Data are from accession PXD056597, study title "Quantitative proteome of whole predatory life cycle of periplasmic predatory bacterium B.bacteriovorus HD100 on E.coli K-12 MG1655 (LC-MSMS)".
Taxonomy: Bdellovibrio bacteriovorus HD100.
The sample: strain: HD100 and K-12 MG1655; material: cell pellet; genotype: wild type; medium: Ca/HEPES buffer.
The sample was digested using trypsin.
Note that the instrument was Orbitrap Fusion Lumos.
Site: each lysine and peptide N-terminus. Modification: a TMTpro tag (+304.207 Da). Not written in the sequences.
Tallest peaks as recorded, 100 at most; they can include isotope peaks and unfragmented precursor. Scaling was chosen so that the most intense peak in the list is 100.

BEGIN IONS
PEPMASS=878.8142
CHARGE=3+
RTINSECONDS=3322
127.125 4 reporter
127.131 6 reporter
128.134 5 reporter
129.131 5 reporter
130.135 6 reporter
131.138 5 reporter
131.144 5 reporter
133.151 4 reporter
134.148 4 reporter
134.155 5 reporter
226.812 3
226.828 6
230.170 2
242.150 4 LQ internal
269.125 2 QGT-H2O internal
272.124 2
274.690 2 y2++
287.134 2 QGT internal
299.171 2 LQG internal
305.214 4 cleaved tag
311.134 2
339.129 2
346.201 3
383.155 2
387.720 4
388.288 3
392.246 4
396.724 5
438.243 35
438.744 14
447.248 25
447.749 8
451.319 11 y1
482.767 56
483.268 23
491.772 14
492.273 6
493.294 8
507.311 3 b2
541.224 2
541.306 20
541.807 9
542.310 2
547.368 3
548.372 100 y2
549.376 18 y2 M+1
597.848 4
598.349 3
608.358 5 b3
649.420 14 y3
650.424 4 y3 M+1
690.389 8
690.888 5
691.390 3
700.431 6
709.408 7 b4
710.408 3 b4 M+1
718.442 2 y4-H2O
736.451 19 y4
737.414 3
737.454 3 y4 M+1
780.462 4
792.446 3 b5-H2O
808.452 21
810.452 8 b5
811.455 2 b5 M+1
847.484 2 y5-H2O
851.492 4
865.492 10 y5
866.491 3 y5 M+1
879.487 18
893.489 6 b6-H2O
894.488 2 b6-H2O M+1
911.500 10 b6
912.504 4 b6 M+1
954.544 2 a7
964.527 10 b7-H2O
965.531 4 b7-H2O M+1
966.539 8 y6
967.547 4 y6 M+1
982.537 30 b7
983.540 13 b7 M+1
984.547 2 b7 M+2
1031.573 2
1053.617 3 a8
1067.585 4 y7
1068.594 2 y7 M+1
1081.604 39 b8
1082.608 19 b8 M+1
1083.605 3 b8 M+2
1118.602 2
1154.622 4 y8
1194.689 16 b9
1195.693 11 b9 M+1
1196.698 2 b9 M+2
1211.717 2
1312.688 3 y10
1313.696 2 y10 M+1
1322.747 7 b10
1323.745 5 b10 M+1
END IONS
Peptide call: TTTTTTAVLQGTSTTESTPK
Confidence in the match: firm, 99%
Alternatives: none
Mods: only the fixed ones | Elemental formula: C99[13C]14H194N24[15N]4O42 | Theoretical neutral mass: 2633.4257 Da | Error: -1.9 ppm | From protein: Porin (Bd0574, Q6MQA4) | Location: 21-40 | Species: Bdellovibrio bacteriovorus | Order not shown by the fragments: T1-T2, G11-T12